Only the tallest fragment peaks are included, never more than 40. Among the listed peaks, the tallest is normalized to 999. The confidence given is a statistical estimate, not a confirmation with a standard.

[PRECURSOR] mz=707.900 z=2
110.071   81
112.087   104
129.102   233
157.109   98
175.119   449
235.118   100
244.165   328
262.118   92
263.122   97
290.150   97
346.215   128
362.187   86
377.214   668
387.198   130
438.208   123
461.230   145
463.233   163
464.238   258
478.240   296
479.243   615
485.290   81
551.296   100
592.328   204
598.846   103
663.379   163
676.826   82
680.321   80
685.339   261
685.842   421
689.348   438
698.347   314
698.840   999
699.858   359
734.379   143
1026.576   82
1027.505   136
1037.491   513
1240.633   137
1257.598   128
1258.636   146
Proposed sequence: FAAVNGELKPGRR (probable)
Modifications: none | Calculated mass: 1413.7841 Da | Matched intensity: 11% | Cleavages seen: 5 of 12 | Precursor neutral mass: 1413.785 Da
Peak assignments:
mz,ion
112.09,imm. R-NH3
157.11,y1-H2O
175.12,y1
290.15,b3
485.29,y4
598.85,y11++
1026.58,y9
Probable co-eluting peptide: RTEYAISTDTTR/2 at m/z 707.35, with y3 377.21, b3 387.20, y6 680.32, b6 734.38, y9 1027.51, b9 1037.49, y11 1257.60

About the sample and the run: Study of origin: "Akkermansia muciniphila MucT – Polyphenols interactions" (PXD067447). Sample organism: Akkermansia muciniphila ATCC BAA-835. Conditions of this sample: strain: MucT (ATCC BAA-835); material: cells; medium: basal medium; treatment: vehicle control; time: 12 h. Digestion: trypsin. Recorded with HCD fragmentation (instrument: Orbitrap Exploris 480).